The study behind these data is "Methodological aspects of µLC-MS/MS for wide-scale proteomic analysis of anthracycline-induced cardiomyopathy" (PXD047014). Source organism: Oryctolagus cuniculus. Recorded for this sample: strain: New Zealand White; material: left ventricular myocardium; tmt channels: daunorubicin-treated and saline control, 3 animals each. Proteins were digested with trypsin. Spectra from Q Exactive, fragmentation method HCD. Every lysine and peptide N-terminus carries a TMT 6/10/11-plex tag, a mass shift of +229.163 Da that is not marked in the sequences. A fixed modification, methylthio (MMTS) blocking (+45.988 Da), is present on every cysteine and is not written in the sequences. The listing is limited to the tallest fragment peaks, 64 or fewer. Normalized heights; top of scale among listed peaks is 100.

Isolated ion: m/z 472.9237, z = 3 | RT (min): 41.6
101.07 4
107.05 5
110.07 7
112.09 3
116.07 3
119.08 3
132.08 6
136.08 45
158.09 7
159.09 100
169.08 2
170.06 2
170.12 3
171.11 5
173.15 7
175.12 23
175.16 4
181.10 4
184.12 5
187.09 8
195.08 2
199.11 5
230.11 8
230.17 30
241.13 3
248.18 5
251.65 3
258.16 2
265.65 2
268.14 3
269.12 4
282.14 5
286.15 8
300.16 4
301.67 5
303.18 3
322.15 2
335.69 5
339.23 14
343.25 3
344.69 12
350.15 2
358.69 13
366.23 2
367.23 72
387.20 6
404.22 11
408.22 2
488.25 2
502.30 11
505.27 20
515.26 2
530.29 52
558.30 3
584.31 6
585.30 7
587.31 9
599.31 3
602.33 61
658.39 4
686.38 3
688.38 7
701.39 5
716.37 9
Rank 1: HYWVPTTQR
Confidence: 99%
Mass error: -1.4 ppm
Matched intensity: 83%
Bonds covered: 8 of 8
Taxon: Oryctolagus cuniculus
Order not shown by the fragments: none
Peak assignments: 101.07 is immonium Q | 110.07 is immonium H | 112.09 is immonium R-NH3 | 136.08 is immonium Y | 158.09 is y1-NH3 | 159.09 is immonium W | 171.11 is int(PT-CO) | 175.12 is y1 | 181.10 is int(PT-H2O) | 184.12 is b1²⁺ | 199.11 is int(PT) | 230.11 is int(TQ) | 230.17 is tag ion | 265.65 is b2²⁺ | 286.15 is y2-NH3 | 301.67 is y5²⁺ | 303.18 is y2 | 322.15 is int(YW-CO) | 339.23 is a1 | 350.15 is int(YW) | 358.69 is b3²⁺ | 367.23 is b1 | 387.20 is y3-NH3 | 404.22 is y3 | 408.22 is b4²⁺ | 488.25 is y4-NH3 | 502.30 is a2 | 505.27 is y4 | 530.29 is b2 | 584.31 is y5-H2O | 585.30 is y5-NH3 | 602.33 is y5 | 688.38 is a3 | 701.39 is y6 | 716.37 is b3